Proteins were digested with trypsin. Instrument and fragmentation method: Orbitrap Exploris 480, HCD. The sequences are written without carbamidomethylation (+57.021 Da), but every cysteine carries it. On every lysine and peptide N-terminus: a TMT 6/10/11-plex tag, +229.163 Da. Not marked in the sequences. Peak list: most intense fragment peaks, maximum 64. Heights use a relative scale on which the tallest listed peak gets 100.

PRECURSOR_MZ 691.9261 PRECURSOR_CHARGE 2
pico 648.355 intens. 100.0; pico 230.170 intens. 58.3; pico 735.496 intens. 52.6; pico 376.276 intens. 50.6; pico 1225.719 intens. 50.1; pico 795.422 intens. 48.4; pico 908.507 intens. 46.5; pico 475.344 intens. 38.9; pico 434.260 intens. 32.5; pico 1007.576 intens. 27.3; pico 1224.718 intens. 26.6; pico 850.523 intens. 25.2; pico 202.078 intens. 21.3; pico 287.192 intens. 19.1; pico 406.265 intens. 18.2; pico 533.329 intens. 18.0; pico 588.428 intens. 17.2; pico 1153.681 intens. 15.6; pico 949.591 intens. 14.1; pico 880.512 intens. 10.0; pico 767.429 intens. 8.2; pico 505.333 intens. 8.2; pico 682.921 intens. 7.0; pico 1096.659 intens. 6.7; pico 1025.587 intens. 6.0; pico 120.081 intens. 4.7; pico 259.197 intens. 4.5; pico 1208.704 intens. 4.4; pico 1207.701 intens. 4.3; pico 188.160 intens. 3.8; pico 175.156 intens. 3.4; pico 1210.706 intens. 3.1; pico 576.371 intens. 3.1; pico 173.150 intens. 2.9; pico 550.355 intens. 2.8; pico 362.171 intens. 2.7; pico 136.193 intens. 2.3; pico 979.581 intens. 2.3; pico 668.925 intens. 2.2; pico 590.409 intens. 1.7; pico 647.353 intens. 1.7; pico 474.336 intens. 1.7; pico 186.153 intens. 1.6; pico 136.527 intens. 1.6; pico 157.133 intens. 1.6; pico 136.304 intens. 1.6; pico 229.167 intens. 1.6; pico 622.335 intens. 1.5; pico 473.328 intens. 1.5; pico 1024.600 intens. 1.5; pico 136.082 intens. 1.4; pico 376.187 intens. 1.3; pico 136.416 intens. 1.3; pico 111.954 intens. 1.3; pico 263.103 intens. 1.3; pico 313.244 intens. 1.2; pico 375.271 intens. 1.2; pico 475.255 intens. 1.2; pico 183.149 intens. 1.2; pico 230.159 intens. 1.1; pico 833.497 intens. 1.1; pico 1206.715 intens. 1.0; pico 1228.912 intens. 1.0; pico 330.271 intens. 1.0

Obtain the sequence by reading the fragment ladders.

The precursor at m/z 691.9261, charge 2+, has a neutral mass of 1381.838 Da.

y series read C-terminus first; origin at water plus a proton (19.018):
y1 376.276: +357.258 = K(+229.16)
y2 475.344: +99.068 = V
y3 588.428: +113.084 = L/I
y4 735.496: +147.068 = F
y5 850.523: +115.027 = D
y6 949.591: +99.068 = V
y7 1096.659: +147.068 = F
From the final y ion to the full peptide (MH+): 286.19 = G with the terminal +229.16

b series from the N-terminal end, starting value H+ (1.007):
b1 287.192: +286.185 = G with the terminal +229.16
b2 434.260: +147.068 = F
b3 533.329: +99.069 = V
b4 648.355: +115.026 = D
b5 795.422: +147.067 = F
b6 908.507: +113.085 = L/I
b7 1007.576: +99.069 = V
What is left from the last b ion to MH+ less water: 357.26 = K(+229.16)

Matched peptide: GFVDFIVK. Calculated mass: 1381.838 Da. These steps cannot tell L from I.

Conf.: firm, 99%
Explained peaks: 648.355: b4 | 230.170: whole tag | 735.496: y4 | 376.276: y1 | 795.422: b5 | 908.507: b6 | 475.344: y2 | 434.260: b2 | 1007.576: b7 | 850.523: y5 | 287.192: b1 | 406.265: a2 | 533.329: b3 | 588.428: y3 | 949.591: y6 | 880.512: a6 | 767.429: a5 | 505.333: a3 | 682.921: precursor-H2O 2+ | 1096.659: y7 | 120.081: immonium F | 259.197: a1 | 362.171: int FVD | 979.581: a7 | 376.187: int DFI | 263.103: int DF | 475.255: int VDFI | 833.497: y5-NH3